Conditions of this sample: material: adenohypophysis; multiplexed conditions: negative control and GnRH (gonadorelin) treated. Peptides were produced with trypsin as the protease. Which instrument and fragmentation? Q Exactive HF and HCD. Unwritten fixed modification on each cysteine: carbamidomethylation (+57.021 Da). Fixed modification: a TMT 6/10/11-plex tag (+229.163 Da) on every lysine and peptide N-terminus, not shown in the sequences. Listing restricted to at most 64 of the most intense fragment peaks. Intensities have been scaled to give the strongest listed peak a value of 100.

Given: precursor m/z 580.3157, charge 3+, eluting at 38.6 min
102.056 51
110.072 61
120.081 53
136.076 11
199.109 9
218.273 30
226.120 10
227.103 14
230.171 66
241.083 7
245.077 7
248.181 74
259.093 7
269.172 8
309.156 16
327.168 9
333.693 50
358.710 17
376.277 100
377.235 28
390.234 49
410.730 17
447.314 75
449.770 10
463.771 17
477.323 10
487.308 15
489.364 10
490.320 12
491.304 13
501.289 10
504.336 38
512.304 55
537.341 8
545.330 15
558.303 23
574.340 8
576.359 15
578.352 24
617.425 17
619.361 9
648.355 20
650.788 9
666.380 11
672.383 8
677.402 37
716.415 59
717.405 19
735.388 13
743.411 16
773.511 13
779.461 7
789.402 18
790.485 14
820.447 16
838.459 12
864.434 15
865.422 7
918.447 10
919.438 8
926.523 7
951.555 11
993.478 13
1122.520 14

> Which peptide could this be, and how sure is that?
#1 DVGFSEEELQK, 99%

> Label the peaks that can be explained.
{"E immonium": 102.06, "F immonium": 120.08, "whole tag": 230.17, "y1": 376.28, "y2-NH3": 487.31, "b3": 501.29, "y2": 504.34, "y3": 617.43, "b4": 648.36, "b5": 735.39, "b6": 864.43, "b7": 993.48, "b8": 1122.52}

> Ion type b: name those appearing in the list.
b3, b4, b5, b6, b7 and b8.